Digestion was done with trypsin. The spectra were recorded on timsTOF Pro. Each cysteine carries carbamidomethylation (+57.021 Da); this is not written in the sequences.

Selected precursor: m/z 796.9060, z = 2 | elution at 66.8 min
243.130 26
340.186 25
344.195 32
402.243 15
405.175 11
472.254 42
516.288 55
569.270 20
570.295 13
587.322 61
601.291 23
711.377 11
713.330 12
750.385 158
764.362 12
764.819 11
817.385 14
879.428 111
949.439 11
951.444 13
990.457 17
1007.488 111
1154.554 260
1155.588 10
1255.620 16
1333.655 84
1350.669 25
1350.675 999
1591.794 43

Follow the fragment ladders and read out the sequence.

Precursor record: m/z 796.9060 | charge 2+ | neutral mass 1591.797 Da.

With water plus a proton (19.018) as the starting point, the y ladder from the C-terminus reads:
y? 402.243: +383.225 = an unassigned stretch
y? 516.288: +114.045 = N
y? 587.322: +71.034 = A
y? 750.385: +163.063 = Y
y? 879.428: +129.043 = E
y? 1007.488: +128.060 = Q
y? 1154.554: +147.066 = F
y? 1350.675: +196.121 = a mass that would fit P + V
From the final y ion to the full peptide (MH+): 242.13 = a mass that would fit E + L/I, or K + N

We read the b series from the N-terminus, starting from a proton (1.007):
b2 243.130: +242.123 = a mass that would fit E + L/I, or K + N
b3 340.186: +97.056 = P

Across the two ladders, b 340.186 to the complement of y 1154.554: 99.07 = V

What the steps support is (242.123 Da)PVFQEYAN(383.225 Da); they leave the rest open.

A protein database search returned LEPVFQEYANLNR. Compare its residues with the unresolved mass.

LE accounts for the 242.123 gap (calc. 242.127).
LNR accounts for the 383.225 gap (calc. 383.228).
Calculated mass 1591.799 Da; observed 1591.797 Da.

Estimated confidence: 99%
Assigned peaks:
y3 402.24
y4 516.29
y5 587.32
y6 750.39
y7 879.43
y8 1007.49
y9 1154.55
y11 1350.68
b2 243.13
b3 340.19
y5-NH3 570.30
y8-NH3 990.46
y9-NH3^2 569.27
y11-NH3 1333.66
internal PVF 344.20
internal FQE 405.18
internal PVFQ 472.25
internal PVFQEY 764.36